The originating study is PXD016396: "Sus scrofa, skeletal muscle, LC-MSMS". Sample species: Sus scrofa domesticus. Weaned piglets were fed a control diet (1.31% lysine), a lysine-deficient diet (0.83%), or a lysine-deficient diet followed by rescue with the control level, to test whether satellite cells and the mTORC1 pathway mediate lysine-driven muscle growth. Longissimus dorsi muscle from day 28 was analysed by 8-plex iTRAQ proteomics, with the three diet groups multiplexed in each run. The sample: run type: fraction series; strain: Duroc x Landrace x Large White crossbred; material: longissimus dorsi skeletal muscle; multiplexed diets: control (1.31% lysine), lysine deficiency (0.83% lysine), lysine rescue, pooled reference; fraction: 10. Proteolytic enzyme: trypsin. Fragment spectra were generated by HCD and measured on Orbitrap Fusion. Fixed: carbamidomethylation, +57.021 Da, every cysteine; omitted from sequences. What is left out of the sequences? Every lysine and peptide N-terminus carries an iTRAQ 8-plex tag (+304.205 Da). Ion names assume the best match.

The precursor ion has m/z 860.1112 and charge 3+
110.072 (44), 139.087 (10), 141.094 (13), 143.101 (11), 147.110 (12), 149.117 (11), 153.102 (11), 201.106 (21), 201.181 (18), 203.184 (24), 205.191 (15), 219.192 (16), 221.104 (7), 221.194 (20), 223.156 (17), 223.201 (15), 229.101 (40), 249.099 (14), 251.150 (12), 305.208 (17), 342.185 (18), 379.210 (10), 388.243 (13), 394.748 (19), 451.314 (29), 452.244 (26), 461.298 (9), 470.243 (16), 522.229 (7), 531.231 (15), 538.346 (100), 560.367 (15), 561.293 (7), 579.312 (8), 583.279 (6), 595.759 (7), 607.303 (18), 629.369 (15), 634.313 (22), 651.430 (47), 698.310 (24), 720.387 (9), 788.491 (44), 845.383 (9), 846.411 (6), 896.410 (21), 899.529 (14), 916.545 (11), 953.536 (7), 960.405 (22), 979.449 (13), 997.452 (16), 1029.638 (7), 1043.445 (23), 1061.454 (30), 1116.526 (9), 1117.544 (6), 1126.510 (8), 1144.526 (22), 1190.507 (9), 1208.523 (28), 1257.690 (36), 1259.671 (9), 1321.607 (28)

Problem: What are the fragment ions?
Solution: y1+ +K = 451.314, y2+ +S = 538.346, y3+ +I = 651.430, y4+ +H = 788.491, y4++ = 394.748, y5+ +Q = 916.545, y6+ +L = 1029.638, y8++ +PM = 629.369, b1+ +M[Oxidation] = 452.244, b2+ +M = 583.279, b3+ +D = 698.310, b4+ +F = 845.383, b5+ +D = 960.405, b6+ +T = 1061.454, b7+ +F = 1208.523, b8+ +L = 1321.607, y5-NH3+ = 899.529, b3-CH4SO+ = 634.313, b5-CH4SO+ = 896.410, b6-CH4SO+ = 997.452, b6-H2O+ = 1043.445, b7-CH4SO+ = 1144.526, b7-H2O+ = 1190.507, int. PM-CO = 201.106, int. HI-CO = 223.156, int. PM = 229.101, int. HI = 251.150, int. LPM = 342.185, int. LQH = 379.210, int. PMLQ = 470.243, int. PMLQH = 607.303, int. PMLQHI = 720.387, imm(H) = 110.072

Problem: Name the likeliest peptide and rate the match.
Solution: M[Oxidation]MDFDTFLPMLQHISK, 90%; alternatively MM[Oxidation]DFDTFLPMLQHISK, 5%

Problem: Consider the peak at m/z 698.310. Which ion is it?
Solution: The signal at m/z 698.310 is annotated b3+: the first 3 residues (MMD), charge 1+.